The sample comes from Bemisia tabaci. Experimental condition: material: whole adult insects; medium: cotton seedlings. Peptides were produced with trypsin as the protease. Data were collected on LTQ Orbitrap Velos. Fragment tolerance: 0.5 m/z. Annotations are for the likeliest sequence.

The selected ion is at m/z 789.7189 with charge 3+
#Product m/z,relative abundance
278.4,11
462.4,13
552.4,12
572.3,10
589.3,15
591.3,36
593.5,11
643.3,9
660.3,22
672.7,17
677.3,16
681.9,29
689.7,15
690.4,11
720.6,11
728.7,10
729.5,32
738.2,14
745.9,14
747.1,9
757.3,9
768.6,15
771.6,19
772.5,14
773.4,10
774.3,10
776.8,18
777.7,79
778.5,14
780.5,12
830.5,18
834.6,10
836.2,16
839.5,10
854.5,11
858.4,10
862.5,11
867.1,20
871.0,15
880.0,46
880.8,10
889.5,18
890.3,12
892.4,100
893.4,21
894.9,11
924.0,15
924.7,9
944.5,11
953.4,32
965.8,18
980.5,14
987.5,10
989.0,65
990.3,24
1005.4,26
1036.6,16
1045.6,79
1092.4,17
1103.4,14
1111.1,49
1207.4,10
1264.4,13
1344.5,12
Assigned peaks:
ion	m/z
y4+	462.4
y5+ +E	591.3
y6+ +V	690.4
y7+ +S	777.7
y8+ +D	892.4
y9+ +L	1005.4
y10+ +S	1092.4
y11+ +D	1207.4
y12+ +G	1264.4
y13++ +L	689.7
y16++ +NTD	854.5
b5+	589.3
b6+ +A	660.3
b9+ +NTD	990.3
b10+ +L	1103.4
b13++ +GDS	681.9
b16++ +LDS	839.5
b18++ +VE	953.4
b19++ +A	989.0
b20++ +L	1045.6
b21++ +M	1111.1
y9-H2O+	987.5
b6-NH3+	643.3
b7-NH3+	757.3
b8-NH3+	858.4
b13-H2O+	1344.5
b14-H2O++	729.5
b16-H2O++	830.5
b17-H2O++	880.0
b18-H2O++	944.5
b20-H2O++	1036.6
y7+ isotope	778.5
y8+ isotope	893.4
Top hit: QEAFLANTDLGDSLDSVEALMK [confident]
Modifications: none
Elemental formula: C101H163N25O38S
Monoisotopic mass: 2366.1312 Da
Cleavages seen: 15 of 21
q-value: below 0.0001
From protein: SH3 domain-containing protein (BEMITA_LOCUS3371, A0A9P0CBB6)
Order not shown by the fragments: Q1-L5, N7-D9